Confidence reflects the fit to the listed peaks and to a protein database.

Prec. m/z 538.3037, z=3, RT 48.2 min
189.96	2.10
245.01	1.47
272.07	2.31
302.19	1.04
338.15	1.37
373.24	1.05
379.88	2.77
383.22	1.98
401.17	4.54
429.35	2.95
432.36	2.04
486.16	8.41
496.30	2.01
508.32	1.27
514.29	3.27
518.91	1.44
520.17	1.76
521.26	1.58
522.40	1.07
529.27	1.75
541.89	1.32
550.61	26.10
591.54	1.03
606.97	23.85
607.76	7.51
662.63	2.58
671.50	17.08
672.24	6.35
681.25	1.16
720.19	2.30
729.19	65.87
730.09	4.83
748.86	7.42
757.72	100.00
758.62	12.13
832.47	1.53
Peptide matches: {"VGDEIEIVGLRPTSK": "high"}
Precursor error: +3.8 ppm
Intensity explained: 81%
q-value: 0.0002
Precursor neutral mass: 1611.889 Da
Residues whose order the peaks leave open: G9-R11, P12-K15
Peak annotations:
- b3, 272.07
- y7^2+, 379.88
- b4, 401.17
- y8^2+, 429.35
- y4, 432.36
- y9^2+, 486.16
- b5-H2O, 496.30
- b5, 514.29
- y10^2+, 550.61
- y11^2+, 606.97
- y12-H2O^2+, 662.63
- y12^2+, 671.50
- y13^2+, 729.19
- y14^2+, 757.72

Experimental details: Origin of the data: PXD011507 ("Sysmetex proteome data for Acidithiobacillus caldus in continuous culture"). Source organism: Acidithiobacillus caldus. Proteolysis: trypsin. Peptides were fragmented with CID and the spectra were recorded on LTQ Orbitrap Elite. The fragment scans are low resolution (about ±0.5 m/z).